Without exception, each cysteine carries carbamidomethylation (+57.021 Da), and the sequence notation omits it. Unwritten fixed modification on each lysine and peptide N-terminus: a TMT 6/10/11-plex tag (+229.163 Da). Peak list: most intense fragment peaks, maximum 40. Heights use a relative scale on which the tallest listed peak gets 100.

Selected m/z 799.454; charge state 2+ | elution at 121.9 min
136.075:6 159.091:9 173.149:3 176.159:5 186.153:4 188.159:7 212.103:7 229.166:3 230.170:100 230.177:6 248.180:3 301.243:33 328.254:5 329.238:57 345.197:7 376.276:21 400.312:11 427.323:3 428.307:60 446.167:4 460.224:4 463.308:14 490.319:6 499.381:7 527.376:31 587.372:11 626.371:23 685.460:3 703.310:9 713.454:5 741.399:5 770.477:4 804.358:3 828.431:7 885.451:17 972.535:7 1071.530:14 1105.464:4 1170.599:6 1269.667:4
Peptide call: VVVWGSDYSK
Assignment confidence: 0.99
Modified residues: only the fixed ones; Theoretical neutral mass: 1596.8917 Da; Neutral mass: 1596.893 Da
Fragment matches: 136.075 [Y immonium], 159.091 [W immonium], 230.170 [tag ion], 301.243 [a1], 329.238 [b1], 376.276 [y1], 400.312 [a2], 428.307 [b2], 446.167 [WGSD internal], 463.308 [y2], 499.381 [a3], 527.376 [b3], 626.371 [y3], 685.460 [a4], 713.454 [b4], 741.399 [y4], 770.477 [b5], 828.431 [y5], 885.451 [y6], 972.535 [b7], 1071.530 [y7], 1170.599 [y8], 1269.667 [y9]

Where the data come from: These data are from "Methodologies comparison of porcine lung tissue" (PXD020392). Sampled organism(s): Sus scrofa domesticus. The digest was prepared with trypsin. Tandem mass spectra were obtained on Orbitrap Fusion Lumos by means of HCD fragmentation.